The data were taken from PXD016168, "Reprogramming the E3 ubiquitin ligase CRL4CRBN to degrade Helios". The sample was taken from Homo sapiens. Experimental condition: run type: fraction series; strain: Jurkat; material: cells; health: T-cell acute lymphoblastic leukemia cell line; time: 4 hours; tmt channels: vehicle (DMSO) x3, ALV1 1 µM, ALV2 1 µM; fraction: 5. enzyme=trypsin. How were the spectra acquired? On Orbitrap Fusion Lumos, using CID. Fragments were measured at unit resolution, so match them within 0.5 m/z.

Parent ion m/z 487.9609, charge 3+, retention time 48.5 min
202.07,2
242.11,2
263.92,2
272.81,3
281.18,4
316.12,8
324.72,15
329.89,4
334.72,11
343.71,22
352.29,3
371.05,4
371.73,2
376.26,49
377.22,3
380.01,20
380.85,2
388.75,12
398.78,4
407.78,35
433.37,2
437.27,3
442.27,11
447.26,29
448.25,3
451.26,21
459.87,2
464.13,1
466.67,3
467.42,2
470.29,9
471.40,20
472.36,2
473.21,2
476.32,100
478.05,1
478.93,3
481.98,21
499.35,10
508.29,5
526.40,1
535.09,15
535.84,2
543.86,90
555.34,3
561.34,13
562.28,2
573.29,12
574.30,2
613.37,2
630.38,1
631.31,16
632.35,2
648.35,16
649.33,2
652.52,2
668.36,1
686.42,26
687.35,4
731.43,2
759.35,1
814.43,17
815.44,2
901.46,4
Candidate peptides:
1. [TMT6plex]-IETLQSNAK[TMT6plex] 99%
Elemental formula: C58[13C]8H114N14[15N]2O20
Precursor error: +0.3 ppm
Bond coverage: 6 of 8
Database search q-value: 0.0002
From protein: GRIP and coiled-coil domain-containing protein 2 (GCC2, Q8IWJ2)
Organism: Homo sapiens
Neutral mass: 1460.861 Da
Marked peaks: 281.18 y3++ | 316.12 y4-NH3++ or y4-H2O++ | 324.72 y4++ | 334.72 b4-H2O++ | 343.71 b4++ | 376.26 y1+ | 377.22 y1+ iso1 | 388.75 y5++ | 398.78 b5-H2O++ | 407.78 b5++ | 442.27 b6-H2O++ | 447.26 y2+ | 448.25 y2+ iso1 | 451.26 b6++ | 481.98 p-H2O+++ | 499.35 b7-H2O++ | 508.29 b7++ | 543.86 b8++ | 555.34 b3-H2O+ | 561.34 y3+ | 562.28 y3+ iso1 | 573.29 b3+ | 574.30 b3+ iso1 | 631.31 y4-NH3+ | 632.35 y4-NH3+ iso1 | 648.35 y4+ | 649.33 y4+ iso1 | 686.42 b4+ | 687.35 b4+ iso1 | 814.43 b5+ | 815.44 b5+ iso1 | 901.46 b6+